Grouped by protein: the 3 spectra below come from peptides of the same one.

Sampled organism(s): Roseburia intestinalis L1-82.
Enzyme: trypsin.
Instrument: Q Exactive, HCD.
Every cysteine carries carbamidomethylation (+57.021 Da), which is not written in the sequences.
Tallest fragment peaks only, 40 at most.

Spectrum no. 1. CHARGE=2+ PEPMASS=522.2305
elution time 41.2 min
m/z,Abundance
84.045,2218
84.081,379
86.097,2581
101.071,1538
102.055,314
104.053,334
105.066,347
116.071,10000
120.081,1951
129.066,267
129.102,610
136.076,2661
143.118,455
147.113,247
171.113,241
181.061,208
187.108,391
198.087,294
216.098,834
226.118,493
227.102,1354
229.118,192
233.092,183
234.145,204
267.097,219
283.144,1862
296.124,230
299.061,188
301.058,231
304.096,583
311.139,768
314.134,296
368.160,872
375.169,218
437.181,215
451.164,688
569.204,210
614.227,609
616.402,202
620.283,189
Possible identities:
  YFGMDVSQP - firm, 98%
Explained peaks: immonium Q-NH3 at 84.045; immonium Q at 101.071; immonium M at 104.053; y1 at 116.071; immonium F at 120.081; immonium Y at 136.076; int(VS) at 187.108; int(SQ-H2O) at 198.087; int(SQ) at 216.098; y2-H2O at 226.118; y2-NH3 at 227.102; a2 at 283.144; int(GMD) at 304.096; b2 at 311.139; y3-NH3 at 314.134; b3 at 368.160; int(FGMD) at 451.164; b5 at 614.227

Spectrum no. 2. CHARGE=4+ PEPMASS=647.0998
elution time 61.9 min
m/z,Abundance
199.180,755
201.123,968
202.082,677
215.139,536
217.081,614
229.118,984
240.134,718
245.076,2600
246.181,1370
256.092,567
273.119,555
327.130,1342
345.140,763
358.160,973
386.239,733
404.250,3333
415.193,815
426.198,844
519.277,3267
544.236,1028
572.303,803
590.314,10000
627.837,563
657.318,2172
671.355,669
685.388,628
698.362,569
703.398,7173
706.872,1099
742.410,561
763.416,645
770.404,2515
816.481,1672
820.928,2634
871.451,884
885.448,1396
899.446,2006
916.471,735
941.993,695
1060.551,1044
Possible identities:
  KGNDELIEKLNSAIDELLADGTVK - firm, 99%
Explained peaks: int(TV) at 201.123; int(NS) at 202.082; int(DE-CO) at 217.081; int(ID) at 229.118; int(DE) at 245.076; y2 at 246.181; int(NSA) at 273.119; int(ADGT) at 345.140; int(DEL) at 358.160; y4-H2O at 386.239; y4 at 404.250; b4 at 415.193; y5 at 519.277; b5 at 544.236; y6-H2O at 572.303; y6 at 590.314; b11++ at 627.837; b6 at 657.318; b12++ at 671.355; y7-H2O at 685.388; b13-NH3++ at 698.362; y7 at 703.398; b13++ at 706.872; a7 at 742.410; b14++ at 763.416; b7 at 770.404; y8 at 816.481; b15++ at 820.928; a8 at 871.451; b16++ at 885.448; b8 at 899.446; b17++ at 941.993; y10 at 1060.551

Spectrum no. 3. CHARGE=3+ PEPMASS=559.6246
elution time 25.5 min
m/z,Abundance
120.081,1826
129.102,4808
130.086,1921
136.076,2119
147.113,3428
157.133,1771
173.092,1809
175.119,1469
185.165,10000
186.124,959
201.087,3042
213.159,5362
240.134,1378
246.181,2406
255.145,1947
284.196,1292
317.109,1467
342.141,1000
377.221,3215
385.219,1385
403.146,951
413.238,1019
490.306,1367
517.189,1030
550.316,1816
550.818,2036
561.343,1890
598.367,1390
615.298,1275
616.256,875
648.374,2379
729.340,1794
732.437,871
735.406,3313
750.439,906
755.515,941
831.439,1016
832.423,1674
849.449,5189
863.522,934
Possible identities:
  IVAESDNVNSSAIMVK - firm, 99%
Explained peaks: y1-H2O at 129.102; y1-NH3 at 130.086; y1 at 147.113; int(AE-CO) at 173.092; a2 at 185.165; int(AE) at 201.087; b2 at 213.159; y2 at 246.181; b3 at 284.196; int(SDN) at 317.109; y3 at 377.221; int(AESD) at 403.146; b4 at 413.238; y4 at 490.306; y5 at 561.343; b6 at 615.298; y6 at 648.374; b7 at 729.340; y7 at 735.406; y8-H2O at 831.439; y8-NH3 at 832.423; y8 at 849.449

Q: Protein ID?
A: ABC transporter, substrate-binding protein, family 3 (RIL182_00217, C7GCP2).

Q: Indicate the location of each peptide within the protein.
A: IVAESDNVNSSAIMVK (231-246), KGNDELIEKLNSAIDELLADGTVK (247-270), YFGMDVSQP (276-284).

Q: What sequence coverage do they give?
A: They account for 49 of the protein's 284 residues (17%).